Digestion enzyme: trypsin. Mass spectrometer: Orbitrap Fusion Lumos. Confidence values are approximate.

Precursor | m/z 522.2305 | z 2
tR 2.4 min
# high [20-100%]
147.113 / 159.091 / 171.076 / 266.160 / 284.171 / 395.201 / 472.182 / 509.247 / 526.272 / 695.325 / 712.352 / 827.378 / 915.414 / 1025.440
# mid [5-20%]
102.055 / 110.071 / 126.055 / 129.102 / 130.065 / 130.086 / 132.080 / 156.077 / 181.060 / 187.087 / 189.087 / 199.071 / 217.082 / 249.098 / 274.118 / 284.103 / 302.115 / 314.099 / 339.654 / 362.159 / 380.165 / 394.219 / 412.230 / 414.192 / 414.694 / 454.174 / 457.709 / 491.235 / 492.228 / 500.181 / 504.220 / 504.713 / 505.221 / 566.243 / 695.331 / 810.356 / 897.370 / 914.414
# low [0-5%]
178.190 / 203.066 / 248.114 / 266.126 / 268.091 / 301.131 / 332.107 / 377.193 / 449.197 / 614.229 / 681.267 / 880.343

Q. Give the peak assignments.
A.
147.113 y1
284.171 y2
412.230 y3
526.272 y4
712.352 y5
827.378 y6
414.192 y6(2+)
914.414 y7
457.709 y7(2+)
217.082 b2
332.107 b3
129.102 y1-H2O
130.086 y1-NH3
266.160 y2-H2O
394.219 y3-H2O
395.201 y3-NH3
509.247 y4-NH3
695.325 y5-NH3
810.356 y6-NH3
449.197 y7-NH3(2+)
199.071 b2-H2O
314.099 b3-H2O
500.181 b4-H2O
102.055 a1
189.087 a2
203.066 SD internal
266.126 QH internal
274.118 DW-CO internal
301.131 WN internal
302.115 DW internal
380.165 NQH internal
566.243 WNQH internal
110.071 immonium H
159.091 immonium W
414.694 y6(2+) M+1
915.414 y7 M+1

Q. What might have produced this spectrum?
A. ESDWNQHK
Reliability: 0.99